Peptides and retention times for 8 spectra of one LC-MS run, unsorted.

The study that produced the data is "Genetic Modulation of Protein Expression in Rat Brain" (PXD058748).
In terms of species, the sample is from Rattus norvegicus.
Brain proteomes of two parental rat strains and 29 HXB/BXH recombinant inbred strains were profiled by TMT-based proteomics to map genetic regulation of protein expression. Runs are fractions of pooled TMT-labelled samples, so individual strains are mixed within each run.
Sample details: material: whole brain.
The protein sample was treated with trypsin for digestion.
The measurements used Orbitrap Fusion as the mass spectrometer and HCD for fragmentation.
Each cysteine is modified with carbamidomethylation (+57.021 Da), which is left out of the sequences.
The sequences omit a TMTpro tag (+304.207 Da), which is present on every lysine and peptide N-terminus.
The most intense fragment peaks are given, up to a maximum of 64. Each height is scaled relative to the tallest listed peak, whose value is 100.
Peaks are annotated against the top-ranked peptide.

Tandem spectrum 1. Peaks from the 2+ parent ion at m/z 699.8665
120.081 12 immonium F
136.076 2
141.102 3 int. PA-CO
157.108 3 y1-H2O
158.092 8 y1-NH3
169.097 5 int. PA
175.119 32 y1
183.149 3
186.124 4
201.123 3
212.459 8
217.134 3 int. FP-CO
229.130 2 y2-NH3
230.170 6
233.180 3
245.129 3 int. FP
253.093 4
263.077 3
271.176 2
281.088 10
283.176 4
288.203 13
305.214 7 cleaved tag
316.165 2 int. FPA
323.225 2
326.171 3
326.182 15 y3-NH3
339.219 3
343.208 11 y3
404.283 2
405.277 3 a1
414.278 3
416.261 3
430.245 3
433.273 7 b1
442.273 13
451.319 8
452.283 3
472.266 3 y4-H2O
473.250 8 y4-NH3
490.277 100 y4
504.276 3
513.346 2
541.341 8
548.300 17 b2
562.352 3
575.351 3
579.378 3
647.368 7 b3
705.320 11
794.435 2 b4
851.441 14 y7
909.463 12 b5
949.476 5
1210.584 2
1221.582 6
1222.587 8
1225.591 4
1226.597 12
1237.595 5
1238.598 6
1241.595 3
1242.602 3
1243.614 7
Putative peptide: QDVFDFPAR, 0.90
RT: 53.6 min

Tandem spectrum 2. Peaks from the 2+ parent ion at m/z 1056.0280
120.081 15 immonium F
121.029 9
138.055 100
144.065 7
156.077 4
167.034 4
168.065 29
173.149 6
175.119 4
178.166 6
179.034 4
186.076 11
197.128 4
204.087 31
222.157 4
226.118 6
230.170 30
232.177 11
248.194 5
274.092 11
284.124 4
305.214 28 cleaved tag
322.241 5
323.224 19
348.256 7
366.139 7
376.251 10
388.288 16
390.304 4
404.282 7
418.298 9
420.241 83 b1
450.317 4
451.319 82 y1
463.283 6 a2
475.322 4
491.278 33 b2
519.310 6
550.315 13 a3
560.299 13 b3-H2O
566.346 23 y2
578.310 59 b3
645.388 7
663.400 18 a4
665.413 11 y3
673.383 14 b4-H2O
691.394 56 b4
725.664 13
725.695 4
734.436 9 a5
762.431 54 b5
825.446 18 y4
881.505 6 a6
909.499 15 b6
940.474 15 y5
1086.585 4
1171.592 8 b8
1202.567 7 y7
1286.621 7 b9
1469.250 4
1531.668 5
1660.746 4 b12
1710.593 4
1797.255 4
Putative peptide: DASLAFFDDCVDK, 0.90
RT: 72.1 min

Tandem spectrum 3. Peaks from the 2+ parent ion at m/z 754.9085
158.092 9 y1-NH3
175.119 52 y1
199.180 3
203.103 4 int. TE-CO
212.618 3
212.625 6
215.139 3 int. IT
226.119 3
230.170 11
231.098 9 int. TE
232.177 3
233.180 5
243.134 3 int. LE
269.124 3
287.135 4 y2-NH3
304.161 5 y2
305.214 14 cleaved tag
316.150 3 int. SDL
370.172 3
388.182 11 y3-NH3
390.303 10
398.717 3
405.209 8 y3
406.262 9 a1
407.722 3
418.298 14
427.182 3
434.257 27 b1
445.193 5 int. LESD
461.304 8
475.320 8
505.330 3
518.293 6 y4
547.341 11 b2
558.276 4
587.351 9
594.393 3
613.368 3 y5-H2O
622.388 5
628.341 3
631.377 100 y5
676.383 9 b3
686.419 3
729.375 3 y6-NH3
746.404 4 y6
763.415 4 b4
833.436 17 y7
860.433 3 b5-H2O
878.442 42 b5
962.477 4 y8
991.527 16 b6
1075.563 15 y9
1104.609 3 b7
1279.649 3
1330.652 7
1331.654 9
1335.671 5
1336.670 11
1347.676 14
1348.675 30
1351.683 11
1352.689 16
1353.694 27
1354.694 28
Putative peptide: ELESDLITER, 0.99
RT: 45.7 min

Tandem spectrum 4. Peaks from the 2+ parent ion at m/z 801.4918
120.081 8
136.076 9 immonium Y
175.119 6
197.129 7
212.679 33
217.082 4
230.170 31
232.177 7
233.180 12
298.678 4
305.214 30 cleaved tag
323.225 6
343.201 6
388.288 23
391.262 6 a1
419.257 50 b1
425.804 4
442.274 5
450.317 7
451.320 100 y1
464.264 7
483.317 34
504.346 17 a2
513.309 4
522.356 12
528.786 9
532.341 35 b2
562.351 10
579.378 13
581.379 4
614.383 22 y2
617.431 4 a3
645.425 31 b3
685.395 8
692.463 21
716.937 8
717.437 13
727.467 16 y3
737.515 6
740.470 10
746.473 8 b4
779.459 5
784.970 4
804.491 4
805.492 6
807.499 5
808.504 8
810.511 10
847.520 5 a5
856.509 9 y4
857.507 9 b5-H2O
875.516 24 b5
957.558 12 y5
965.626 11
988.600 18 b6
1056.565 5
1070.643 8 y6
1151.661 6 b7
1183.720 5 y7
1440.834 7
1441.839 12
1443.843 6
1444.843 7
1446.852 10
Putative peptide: NILTELYK, 0.99
RT: 72.7 min

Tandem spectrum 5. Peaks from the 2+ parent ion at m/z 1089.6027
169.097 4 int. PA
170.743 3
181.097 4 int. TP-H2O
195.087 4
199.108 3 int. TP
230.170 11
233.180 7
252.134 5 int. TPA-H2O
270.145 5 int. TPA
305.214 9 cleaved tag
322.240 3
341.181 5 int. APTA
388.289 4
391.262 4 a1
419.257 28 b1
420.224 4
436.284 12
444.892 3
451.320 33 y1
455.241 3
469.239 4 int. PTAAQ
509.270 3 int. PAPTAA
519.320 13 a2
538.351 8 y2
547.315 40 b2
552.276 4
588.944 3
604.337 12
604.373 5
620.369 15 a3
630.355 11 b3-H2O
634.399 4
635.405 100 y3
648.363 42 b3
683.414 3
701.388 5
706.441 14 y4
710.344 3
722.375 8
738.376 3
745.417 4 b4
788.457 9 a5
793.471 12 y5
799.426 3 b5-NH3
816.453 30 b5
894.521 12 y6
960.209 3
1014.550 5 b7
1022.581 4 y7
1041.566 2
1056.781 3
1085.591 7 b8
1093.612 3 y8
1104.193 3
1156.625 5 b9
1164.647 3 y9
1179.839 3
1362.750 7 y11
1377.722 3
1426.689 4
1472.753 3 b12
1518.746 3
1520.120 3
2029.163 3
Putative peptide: NQTPAPTAAQTSAPSK, 0.99
RT: 22.1 min

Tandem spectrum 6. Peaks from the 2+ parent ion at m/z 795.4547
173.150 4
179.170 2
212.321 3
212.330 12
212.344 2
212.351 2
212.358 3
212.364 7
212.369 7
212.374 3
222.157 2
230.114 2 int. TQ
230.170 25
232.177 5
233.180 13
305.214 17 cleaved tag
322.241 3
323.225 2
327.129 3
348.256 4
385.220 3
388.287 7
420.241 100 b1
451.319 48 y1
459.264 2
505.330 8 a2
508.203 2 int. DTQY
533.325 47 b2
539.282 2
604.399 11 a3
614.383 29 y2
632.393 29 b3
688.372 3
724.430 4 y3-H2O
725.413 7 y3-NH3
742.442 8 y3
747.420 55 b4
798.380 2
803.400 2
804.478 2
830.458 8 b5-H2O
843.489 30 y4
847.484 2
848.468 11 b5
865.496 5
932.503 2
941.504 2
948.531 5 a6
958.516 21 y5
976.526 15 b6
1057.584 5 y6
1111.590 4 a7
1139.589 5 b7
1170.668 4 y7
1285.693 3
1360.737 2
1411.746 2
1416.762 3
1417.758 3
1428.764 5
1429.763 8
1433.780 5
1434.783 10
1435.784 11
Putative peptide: DLVDTQYK, 0.99
RT: 40.4 min

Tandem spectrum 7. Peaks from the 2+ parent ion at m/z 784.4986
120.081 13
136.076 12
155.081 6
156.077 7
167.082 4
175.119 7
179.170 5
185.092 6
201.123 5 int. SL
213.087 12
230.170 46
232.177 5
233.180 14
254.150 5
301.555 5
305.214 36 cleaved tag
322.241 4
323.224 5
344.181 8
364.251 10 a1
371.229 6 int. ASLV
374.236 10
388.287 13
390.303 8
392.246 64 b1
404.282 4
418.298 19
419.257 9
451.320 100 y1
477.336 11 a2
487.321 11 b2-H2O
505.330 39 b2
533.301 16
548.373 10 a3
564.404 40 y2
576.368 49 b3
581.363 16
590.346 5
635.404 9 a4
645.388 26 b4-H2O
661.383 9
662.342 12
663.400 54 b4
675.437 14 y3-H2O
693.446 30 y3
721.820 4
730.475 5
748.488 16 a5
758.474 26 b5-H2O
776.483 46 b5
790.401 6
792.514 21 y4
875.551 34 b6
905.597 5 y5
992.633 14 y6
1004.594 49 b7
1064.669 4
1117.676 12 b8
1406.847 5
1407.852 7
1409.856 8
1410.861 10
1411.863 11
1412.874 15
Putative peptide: SLASLVEIK, 0.99
RT: 75.0 min

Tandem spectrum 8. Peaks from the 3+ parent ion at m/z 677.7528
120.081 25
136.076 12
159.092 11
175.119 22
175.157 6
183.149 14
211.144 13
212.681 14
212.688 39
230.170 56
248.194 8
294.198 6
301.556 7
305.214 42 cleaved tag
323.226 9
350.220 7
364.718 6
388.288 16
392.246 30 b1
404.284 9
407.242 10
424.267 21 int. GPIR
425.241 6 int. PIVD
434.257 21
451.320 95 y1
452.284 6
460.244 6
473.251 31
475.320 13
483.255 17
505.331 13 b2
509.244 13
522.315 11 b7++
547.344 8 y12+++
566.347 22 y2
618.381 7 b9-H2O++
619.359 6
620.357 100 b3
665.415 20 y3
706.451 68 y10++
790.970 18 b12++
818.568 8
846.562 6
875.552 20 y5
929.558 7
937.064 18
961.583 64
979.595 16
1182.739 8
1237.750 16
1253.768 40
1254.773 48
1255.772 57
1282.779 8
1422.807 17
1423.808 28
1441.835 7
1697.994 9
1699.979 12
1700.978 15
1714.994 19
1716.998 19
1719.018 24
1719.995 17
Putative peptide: SIDGPIRLPIVDK, 0.99
RT: 69.9 min